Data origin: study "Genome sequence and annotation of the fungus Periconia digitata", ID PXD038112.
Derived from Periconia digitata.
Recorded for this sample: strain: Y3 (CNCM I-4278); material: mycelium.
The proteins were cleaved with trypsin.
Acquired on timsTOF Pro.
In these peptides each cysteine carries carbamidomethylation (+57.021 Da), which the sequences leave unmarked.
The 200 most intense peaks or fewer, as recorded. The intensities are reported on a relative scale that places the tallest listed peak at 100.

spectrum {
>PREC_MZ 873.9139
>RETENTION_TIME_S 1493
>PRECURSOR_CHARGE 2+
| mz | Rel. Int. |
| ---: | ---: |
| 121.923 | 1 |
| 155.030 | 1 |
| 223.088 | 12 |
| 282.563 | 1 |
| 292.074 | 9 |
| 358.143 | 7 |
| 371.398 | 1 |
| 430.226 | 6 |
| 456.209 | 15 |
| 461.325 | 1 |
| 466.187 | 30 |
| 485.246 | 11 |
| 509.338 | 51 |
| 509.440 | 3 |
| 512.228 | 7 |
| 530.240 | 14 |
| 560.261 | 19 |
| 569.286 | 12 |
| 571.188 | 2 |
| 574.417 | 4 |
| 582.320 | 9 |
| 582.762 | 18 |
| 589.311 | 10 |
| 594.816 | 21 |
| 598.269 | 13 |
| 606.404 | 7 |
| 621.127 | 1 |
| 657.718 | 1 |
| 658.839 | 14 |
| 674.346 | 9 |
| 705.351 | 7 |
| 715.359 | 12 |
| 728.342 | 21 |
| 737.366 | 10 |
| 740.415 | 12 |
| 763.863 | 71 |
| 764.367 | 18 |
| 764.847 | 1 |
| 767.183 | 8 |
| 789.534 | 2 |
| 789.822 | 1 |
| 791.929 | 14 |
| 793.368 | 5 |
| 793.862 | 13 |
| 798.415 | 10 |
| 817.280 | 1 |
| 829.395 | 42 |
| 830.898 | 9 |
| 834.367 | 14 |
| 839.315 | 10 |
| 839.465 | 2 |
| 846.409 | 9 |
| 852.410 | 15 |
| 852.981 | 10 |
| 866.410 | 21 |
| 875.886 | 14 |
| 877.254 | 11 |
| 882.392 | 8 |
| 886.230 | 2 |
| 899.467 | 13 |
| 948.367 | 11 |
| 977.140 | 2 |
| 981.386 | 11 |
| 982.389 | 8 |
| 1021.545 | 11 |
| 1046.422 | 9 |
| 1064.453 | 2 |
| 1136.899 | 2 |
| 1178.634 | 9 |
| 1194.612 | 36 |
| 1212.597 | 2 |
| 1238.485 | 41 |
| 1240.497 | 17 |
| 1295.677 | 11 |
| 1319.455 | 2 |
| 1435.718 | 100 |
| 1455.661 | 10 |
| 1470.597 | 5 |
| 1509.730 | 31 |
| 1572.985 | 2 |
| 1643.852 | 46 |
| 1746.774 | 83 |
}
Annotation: {"509.338": "b5", "530.240": "internal PTTET", "589.311": "b11-NH3²⁺", "606.404": "b6", "728.342": "b13²⁺", "763.863": "b14²⁺", "764.367": "b14²⁺+i", "829.395": "b15²⁺", "981.386": "y9", "982.389": "y9+i", "1194.612": "b11", "1238.485": "y11", "1295.677": "b12", "1455.661": "b13", "1509.730": "b14-NH3"}
First choice: KLAPVPCPTTETCAMA
Assignment confidence: 0.98
Alternatives: nothing close
Calculated mass: 1745.8150 Da
Matched intensity: 33%
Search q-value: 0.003
Species: Periconia digitata
Neutral mass: 1745.813 Da
Peptide ends: one end was not made by the enzyme